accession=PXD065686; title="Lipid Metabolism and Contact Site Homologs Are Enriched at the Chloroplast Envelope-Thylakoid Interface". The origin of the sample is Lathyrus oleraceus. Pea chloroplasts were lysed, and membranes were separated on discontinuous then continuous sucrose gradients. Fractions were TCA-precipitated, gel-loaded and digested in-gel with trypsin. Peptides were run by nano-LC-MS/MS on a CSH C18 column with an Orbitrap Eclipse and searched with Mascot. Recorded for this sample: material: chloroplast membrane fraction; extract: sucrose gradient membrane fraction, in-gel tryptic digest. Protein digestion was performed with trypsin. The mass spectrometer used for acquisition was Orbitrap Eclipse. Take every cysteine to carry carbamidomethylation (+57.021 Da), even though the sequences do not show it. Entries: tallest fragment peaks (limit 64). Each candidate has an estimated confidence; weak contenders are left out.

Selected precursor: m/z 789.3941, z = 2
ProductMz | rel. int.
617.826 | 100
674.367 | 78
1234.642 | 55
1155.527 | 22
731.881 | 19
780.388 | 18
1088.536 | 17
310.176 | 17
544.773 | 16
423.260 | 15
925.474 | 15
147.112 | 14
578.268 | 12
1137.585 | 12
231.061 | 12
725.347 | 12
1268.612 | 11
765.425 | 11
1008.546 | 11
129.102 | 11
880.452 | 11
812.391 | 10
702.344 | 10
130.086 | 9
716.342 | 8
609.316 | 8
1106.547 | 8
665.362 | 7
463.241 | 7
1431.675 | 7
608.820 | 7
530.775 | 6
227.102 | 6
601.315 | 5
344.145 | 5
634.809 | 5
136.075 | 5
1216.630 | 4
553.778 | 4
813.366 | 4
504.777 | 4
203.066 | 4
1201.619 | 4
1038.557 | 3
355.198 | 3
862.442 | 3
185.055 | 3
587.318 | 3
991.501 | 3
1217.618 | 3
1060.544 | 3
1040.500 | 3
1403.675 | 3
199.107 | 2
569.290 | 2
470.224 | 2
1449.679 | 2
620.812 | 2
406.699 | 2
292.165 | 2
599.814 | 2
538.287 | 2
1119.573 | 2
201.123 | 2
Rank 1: DDLPEKDRADLYK
How sure: 0.99
Monoisotopic mass: 1576.7733 Da
Error: +0.2 ppm
Explained intensity: 79%
Cleavages seen: 11 of 12
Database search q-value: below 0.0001
Measured neutral mass: 1576.774 Da
Fragment annotation: 617.83 [y10++]; 674.37 [y11++]; 1234.64 [y10]; 1155.53 [b10]; 731.88 [y12++]; 780.39 [p-H2O++]; 310.18 [y2]; 423.26 [y3]; 147.11 [y1]; 578.27 [b10++]; 1137.59 [y9]; 231.06 [b2]; 1268.61 [b11]; 765.43 [y6]; 1008.55 [y8]; 129.10 [y1-H2O]; 880.45 [y7]; 130.09 [y1-NH3]; 716.34 [b12++]; 609.32 [y10-H2O++ M+1]; 665.36 [y11-H2O++]; 1431.68 [b12]; 608.82 [y10-H2O++]; 227.10 [int. PE]; 344.15 [b3]; 634.81 [b11++]; 136.08 [imm(Y)]; 1216.63 [y10-H2O]; 813.37 [b7]; 504.78 [y8++]; 203.07 [a2]; 355.20 [int. PEK]; 862.44 [y7-H2O]; 1217.62 [y10-NH3]; 1040.50 [b9]; 1403.68 [a12]; 199.11 [int. PE-CO]; 470.22 [int. PEKD]; 292.17 [y2-H2O]; 538.29 [y4]; 1119.57 [y9-H2O]